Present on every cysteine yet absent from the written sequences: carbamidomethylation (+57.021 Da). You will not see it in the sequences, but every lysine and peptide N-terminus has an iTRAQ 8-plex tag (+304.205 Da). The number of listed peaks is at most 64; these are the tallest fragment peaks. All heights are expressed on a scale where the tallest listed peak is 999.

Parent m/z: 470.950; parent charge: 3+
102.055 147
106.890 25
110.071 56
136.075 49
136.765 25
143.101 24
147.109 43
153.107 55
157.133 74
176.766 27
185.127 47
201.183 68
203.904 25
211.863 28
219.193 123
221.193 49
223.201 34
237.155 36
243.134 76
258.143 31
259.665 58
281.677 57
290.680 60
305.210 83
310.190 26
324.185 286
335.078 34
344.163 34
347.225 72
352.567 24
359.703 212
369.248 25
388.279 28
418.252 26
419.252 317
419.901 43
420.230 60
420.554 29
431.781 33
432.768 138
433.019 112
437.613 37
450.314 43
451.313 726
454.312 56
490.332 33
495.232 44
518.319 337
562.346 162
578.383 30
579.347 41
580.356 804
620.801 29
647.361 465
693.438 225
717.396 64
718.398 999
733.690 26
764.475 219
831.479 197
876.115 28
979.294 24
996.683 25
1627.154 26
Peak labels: 451.313 = y(1) +K; 580.356 = y(2) +E; 290.680 = y(2)(2+); 693.438 = y(3) +L; 347.225 = y(3)(2+); 764.475 = y(4) +A; 419.252 = b(1) +N; 518.319 = b(2) +V; 647.361 = b(3) +E; 718.398 = b(4) +A; 831.479 = b(5) +L; 562.346 = y(2)-18; 281.677 = y(2)-18(2+); 157.133 = internal-AL-28; 185.127 = internal-AL; 243.134 = internal-LE; 102.055 = imm E; 305.210 = whole tag
Leading candidate: NVEALEK [confident, 99%]
PTMs: only the fixed ones; Molecular formula: C48[13C]14H107N15[15N]2O19; Theoretical neutral mass: 1409.8340 Da; Explained intensity: 68%; Measured neutral mass: 1409.828 Da

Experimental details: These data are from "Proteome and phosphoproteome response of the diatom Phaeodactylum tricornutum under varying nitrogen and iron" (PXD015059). Organism: Phaeodactylum tricornutum. Experimental condition: material: cells. Enzyme: trypsin. The instrument used was LTQ Orbitrap Velos.